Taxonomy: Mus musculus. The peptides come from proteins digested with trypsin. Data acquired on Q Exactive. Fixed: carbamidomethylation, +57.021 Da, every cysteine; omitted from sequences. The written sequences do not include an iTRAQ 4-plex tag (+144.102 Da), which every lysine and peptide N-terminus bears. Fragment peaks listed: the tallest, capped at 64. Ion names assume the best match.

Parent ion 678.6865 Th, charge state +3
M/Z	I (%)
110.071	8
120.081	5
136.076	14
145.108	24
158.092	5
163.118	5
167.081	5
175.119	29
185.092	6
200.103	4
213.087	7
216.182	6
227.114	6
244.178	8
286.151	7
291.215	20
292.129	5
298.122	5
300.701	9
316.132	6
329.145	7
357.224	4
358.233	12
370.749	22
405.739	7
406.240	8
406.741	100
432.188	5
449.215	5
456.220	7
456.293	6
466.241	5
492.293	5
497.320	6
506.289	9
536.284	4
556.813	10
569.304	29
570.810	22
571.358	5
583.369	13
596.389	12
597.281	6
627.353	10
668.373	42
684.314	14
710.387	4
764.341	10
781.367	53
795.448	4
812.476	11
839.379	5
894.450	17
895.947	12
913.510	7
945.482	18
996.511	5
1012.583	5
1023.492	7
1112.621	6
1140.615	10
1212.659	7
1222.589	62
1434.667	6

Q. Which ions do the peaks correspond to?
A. y1 +R (175.119), y3 +YQ (466.241), y4 +M (597.281), y5 +S (684.314), y6 +P (781.367), y7 +L (894.450), y8 +E (1023.492), y10 +AQ (1222.589), y12 +PN[+0.9840] (1434.667), y15^2 +LSR (895.947), b1 +V (244.178), b4^2 +LSR (300.701), b6 +PN[+0.9840] (812.476), b6^2 (406.741), b8^2 +AQ (506.289), b9 +E (1140.615), b9^2 (570.810), b10^2 +L (627.353), y1-NH3 (158.092), y2-NH3 (286.151), y3-NH3 (449.215), y6-NH3 (764.341), b4-NH3 (583.369), b6-NH3 (795.448), b12-H2O^2 (710.387), a1 (216.182), a9 (1112.621), internal PS-H2O (167.081), internal PS (185.092), internal AQ (200.103), internal PN[+0.9840] (213.087), internal YQ (292.129), internal PSM-H2O (298.122), internal PSM (316.132), internal AQE (329.145), internal LSR (357.224), internal SRPN[+0.9840] (456.220), immonium Y (136.076), cleaved tag (145.108)

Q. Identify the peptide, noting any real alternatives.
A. VLSRPN[+0.9840]AQELPSMYQR (confidence 99%)

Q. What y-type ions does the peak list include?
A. y1, y3, y4, y5, y6, y7, y8, y10, y12 and y15.

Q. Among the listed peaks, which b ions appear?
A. b1, b4, b6, b8, b9 and b10.

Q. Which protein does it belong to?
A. Prohibitin-2 (Phb2, O35129), residues 108 to 123.

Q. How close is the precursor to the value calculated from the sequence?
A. theoretical_mz=678.6901; error=-5.4 ppm.